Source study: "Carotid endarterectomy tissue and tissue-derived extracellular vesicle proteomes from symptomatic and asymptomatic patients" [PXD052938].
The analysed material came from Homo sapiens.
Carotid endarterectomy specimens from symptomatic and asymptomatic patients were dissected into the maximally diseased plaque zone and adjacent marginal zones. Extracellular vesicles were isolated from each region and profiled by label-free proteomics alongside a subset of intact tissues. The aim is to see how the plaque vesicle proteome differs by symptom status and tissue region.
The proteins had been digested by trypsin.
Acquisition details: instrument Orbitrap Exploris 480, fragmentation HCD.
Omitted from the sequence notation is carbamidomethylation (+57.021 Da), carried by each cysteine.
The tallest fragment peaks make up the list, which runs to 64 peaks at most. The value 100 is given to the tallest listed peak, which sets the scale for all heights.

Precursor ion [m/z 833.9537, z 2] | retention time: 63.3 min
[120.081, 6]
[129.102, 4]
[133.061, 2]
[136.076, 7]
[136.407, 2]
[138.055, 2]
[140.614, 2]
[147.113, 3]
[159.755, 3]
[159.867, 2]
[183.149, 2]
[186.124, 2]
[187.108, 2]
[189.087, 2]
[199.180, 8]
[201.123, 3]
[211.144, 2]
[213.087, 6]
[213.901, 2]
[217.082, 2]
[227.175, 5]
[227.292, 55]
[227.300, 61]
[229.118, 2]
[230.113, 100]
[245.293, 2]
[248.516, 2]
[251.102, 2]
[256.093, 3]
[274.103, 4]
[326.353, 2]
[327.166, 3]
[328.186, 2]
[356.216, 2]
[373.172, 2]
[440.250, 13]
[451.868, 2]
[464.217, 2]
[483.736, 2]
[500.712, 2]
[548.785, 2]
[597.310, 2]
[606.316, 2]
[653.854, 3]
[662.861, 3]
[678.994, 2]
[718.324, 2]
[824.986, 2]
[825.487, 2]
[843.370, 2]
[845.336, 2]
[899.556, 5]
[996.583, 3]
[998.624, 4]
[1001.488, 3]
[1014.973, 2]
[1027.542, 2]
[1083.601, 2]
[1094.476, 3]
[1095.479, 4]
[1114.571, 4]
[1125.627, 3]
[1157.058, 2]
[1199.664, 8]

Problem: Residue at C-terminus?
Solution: N, asparagine.

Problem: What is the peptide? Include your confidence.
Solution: LLEGEESRISLPLPN
Confidence: confident

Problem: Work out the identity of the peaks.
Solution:
230.113 → y2
440.250 → y4
199.180 → a2
213.087 → y2-NH3
227.175 → b2
1114.571 → b10
1125.627 → y10
653.854 → b12-H2O++
662.861 → b12++
996.583 → y9
1027.542 → b9
548.785 → b10-H2O++
133.061 → y1
356.216 → b3